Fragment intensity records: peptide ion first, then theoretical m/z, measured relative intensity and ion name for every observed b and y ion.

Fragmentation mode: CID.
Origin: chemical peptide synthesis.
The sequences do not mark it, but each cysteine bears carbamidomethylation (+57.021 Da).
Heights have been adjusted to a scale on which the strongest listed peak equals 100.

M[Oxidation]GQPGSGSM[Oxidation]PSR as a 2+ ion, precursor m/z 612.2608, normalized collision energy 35
-----
205.064 (6) = b(2)
333.123 (32) = b(3)
359.204 (12) = y(3)
446.203 (3) = y(9)++
506.239 (2) = y(4)
510.232 (3) = y(10)++
574.229 (4) = b(6)
593.271 (2) = y(5)
631.250 (1) = b(7)
650.293 (7) = y(6)
737.325 (2) = y(7)
794.346 (2) = y(8)
865.318 (7) = b(9)
891.399 (100) = y(9)
-----

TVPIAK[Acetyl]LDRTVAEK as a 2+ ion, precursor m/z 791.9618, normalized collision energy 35
-----
276.155 (2) = y(2)
347.193 (6) = y(3)
411.260 (2) = b(4)
446.261 (2) = y(4)
466.264 (1) = y(8)++
482.297 (1) = b(5)
518.811 (1) = b(9)++
547.309 (4) = y(5)
551.317 (1) = y(9)++
569.335 (2) = b(10)++
586.835 (4) = y(10)++
618.869 (6) = b(11)++
643.377 (5) = y(11)++
652.403 (4) = b(6)
654.388 (37) = b(12)++
691.904 (100) = y(12)++
703.410 (15) = y(6)
718.909 (2) = b(13)++
741.438 (3) = y(13)++
765.487 (2) = b(7)
818.437 (4) = y(7)
880.514 (3) = b(8)
931.521 (6) = y(8)
1036.615 (7) = b(9)
1101.626 (4) = y(9)
1137.663 (2) = b(10)
1172.663 (5) = y(10)
1236.731 (16) = b(11)
1285.747 (1) = y(11)
1307.768 (20) = b(12)
1382.800 (9) = y(12)
1436.811 (8) = b(13)
-----

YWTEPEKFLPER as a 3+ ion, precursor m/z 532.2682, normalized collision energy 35
-----
350.150 (14) = b(2)
401.214 (16) = y(3)
467.719 (1) = b(7)++
508.282 (15) = y(8)++
514.298 (3) = y(4)
572.803 (2) = y(9)++
597.795 (4) = b(9)++
623.327 (100) = y(10)++
646.322 (3) = b(10)++
661.367 (2) = y(5)
716.367 (16) = y(11)++
-----

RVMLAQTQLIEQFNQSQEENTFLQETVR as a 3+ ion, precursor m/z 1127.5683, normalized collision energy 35
-----
373.214 (4) = y(6)++
375.235 (15) = y(3)
387.217 (4) = b(3)
446.748 (6) = y(7)++
464.755 (2) = b(8)++
497.272 (8) = y(8)++
500.301 (10) = b(4)
504.278 (27) = y(4)
521.297 (6) = b(9)++
554.293 (4) = y(9)++
571.338 (12) = b(5)
577.839 (4) = b(10)++
618.815 (6) = y(10)++
632.336 (48) = y(5)
642.361 (8) = b(11)++
683.336 (4) = y(11)++
699.397 (23) = b(6)
706.390 (10) = b(12)++
745.420 (71) = y(6)
747.365 (17) = y(12)++
779.924 (21) = b(13)++
790.881 (8) = y(13)++
800.445 (23) = b(7)
854.910 (31) = y(14)++
892.489 (69) = y(7)
900.975 (27) = b(15)++
928.503 (38) = b(8)
944.491 (29) = b(16)++
985.466 (27) = y(16)++
993.536 (48) = y(8)
1008.520 (33) = b(17)++
1041.587 (69) = b(9)
1049.495 (46) = y(17)++
1073.042 (33) = b(18)++
1107.579 (100) = y(9)
1114.017 (46) = y(18)++
1137.563 (19) = b(19)++
1154.671 (77) = b(10)
1170.559 (25) = y(19)++
1194.584 (46) = b(20)++
1227.101 (15) = y(20)++
1236.622 (69) = y(10)
1245.108 (21) = b(21)++
1283.714 (54) = b(11)
1291.130 (19) = y(21)++
1318.642 (23) = b(22)++
1341.654 (25) = y(22)++
1365.664 (46) = y(11)
1375.184 (35) = b(23)++
1405.683 (6) = y(23)++
1411.773 (25) = b(12)
1439.214 (15) = b(24)++
1493.723 (19) = y(12)
1497.744 (17) = y(25)++
1503.735 (33) = b(25)++
1558.841 (25) = b(13)
1563.264 (15) = y(26)++
1580.755 (33) = y(13)
1603.793 (15) = b(27)++
1612.798 (2) = y(27)++
1672.884 (12) = b(14)
1708.814 (4) = y(14)
1800.943 (6) = b(15)
1822.857 (8) = y(15)
1887.974 (2) = b(16)
-----

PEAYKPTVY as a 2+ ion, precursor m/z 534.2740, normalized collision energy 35
-----
182.081 (26) = y(1)
227.103 (40) = b(2)
281.150 (7) = y(2)
298.140 (24) = b(3)
382.197 (2) = y(3)
385.708 (4) = y(6)++
394.203 (3) = b(7)++
421.226 (11) = y(7)++
443.737 (84) = b(8)++
461.203 (21) = b(4)
479.250 (25) = y(4)
485.748 (1) = y(8)++
589.298 (19) = b(5)
607.345 (14) = y(5)
686.351 (2) = b(6)
770.408 (25) = y(6)
787.398 (10) = b(7)
841.445 (100) = y(7)
886.467 (66) = b(8)
970.488 (17) = y(8)
-----

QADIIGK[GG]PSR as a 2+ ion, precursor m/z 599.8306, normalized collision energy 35
-----
175.119 (3) = y(1)
200.103 (3) = b(2)
262.151 (1) = y(2)
315.130 (8) = b(3)
329.685 (1) = y(5)++
359.204 (89) = y(3)
386.227 (6) = y(6)++
420.732 (2) = b(7)++
428.214 (12) = b(4)
442.769 (6) = y(7)++
469.259 (16) = b(8)++
500.283 (7) = y(8)++
512.775 (5) = b(9)++
535.801 (4) = y(9)++
541.298 (26) = b(5)
658.363 (100) = y(5)
771.447 (50) = y(6)
840.457 (28) = b(7)
884.531 (7) = y(7)
937.510 (2) = b(8)
999.558 (13) = y(8)
1024.542 (2) = b(9)
1070.595 (2) = y(9)
-----

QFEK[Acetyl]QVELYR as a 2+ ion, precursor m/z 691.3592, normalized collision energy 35
-----
276.134 (4) = b(2)
338.182 (55) = y(2)
352.174 (1) = b(5)++
404.222 (3) = y(6)++
405.177 (17) = b(3)
451.266 (64) = y(3)
466.230 (1) = b(7)++
489.274 (21) = y(7)++
522.772 (1) = b(8)++
553.796 (11) = y(8)++
575.282 (8) = b(4)
580.309 (100) = y(4)
604.303 (4) = b(9)++
627.330 (78) = y(9)++
679.377 (61) = y(5)
703.341 (4) = b(5)
802.409 (9) = b(6)
807.436 (67) = y(6)
931.452 (10) = b(7)
977.541 (18) = y(7)
1044.536 (9) = b(8)
1106.584 (20) = y(8)
1207.599 (13) = b(9)
1253.652 (6) = y(9)
-----

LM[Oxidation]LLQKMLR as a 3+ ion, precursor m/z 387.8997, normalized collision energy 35
-----
175.119 (2) = y(1)
261.127 (8) = b(2)
274.173 (2) = y(4)++
338.202 (4) = y(5)++
374.211 (4) = b(3)
394.744 (4) = y(6)++
451.286 (100) = y(7)++
487.295 (3) = b(4)
524.804 (55) = y(8)++
547.338 (7) = y(4)
615.353 (1) = b(5)
675.397 (3) = y(5)
-----

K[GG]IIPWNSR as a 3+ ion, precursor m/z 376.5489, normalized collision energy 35
-----
175.119 (7) = y(1)
188.601 (2) = y(3)++
235.160 (17) = b(3)++
262.151 (10) = y(2)
283.687 (13) = b(4)++
330.167 (100) = y(5)++
356.229 (36) = b(2)
386.709 (8) = y(6)++
433.748 (9) = b(6)++
443.251 (2) = y(7)++
469.313 (59) = b(3)
562.273 (5) = y(4)
566.366 (6) = b(4)
659.326 (30) = y(5)
752.445 (1) = b(5)
-----

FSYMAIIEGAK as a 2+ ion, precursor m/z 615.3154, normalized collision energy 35
-----
218.150 (2) = y(2)
235.108 (18) = b(2)
275.171 (17) = y(3)
398.171 (22) = b(3)
404.214 (25) = y(4)
498.265 (23) = y(9)++
517.298 (49) = y(5)
529.212 (16) = b(4)
541.781 (3) = y(10)++
600.249 (22) = b(5)
630.382 (63) = y(6)
701.419 (100) = y(7)
713.333 (21) = b(6)
826.417 (13) = b(7)
832.460 (60) = y(8)
955.459 (14) = b(8)
995.523 (78) = y(9)
1012.481 (3) = b(9)
1082.555 (15) = y(10)
1083.518 (18) = b(10)
-----

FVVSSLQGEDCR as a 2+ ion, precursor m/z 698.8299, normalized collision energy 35
-----
247.144 (13) = b(2)
335.150 (14) = y(2)
346.213 (11) = b(3)
382.653 (4) = y(6)++
433.245 (12) = b(4)
439.195 (4) = y(7)++
450.177 (21) = y(3)
482.711 (3) = y(8)++
520.277 (11) = b(5)
526.227 (9) = y(9)++
575.761 (62) = y(10)++
579.219 (13) = y(4)
625.296 (10) = y(11)++
633.361 (26) = b(6)
636.241 (100) = y(5)
761.419 (45) = b(7)
764.299 (45) = y(6)
818.441 (6) = b(8)
877.383 (30) = y(7)
947.483 (21) = b(9)
964.415 (39) = y(8)
1051.447 (54) = y(9)
1062.510 (9) = b(10)
1150.516 (34) = y(10)
1222.541 (5) = b(11)
1249.584 (3) = y(11)
-----

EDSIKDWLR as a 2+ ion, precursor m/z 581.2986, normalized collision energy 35
-----
175.119 (7) = y(1)
245.077 (1) = b(2)
288.203 (9) = y(2)
332.109 (3) = b(3)
359.206 (7) = y(5)++
415.748 (3) = y(6)++
459.264 (38) = y(7)++
474.282 (29) = y(3)
516.777 (17) = y(8)++
573.288 (100) = b(5)
589.309 (20) = y(4)
688.315 (11) = b(6)
717.404 (26) = y(5)
830.488 (4) = y(6)
874.394 (7) = b(7)
917.520 (5) = y(7)
987.478 (8) = b(8)
-----

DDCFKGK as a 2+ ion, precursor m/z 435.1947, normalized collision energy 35
-----
147.113 (3) = y(1)
204.134 (20) = y(2)
231.061 (14) = b(2)
240.152 (2) = y(4)++
320.168 (77) = y(5)++
332.229 (11) = y(3)
333.631 (2) = b(5)++
377.681 (100) = y(6)++
391.092 (17) = b(3)
479.298 (32) = y(4)
538.160 (3) = b(4)
639.328 (41) = y(5)
666.255 (3) = b(5)
723.277 (5) = b(6)
754.355 (2) = y(6)
-----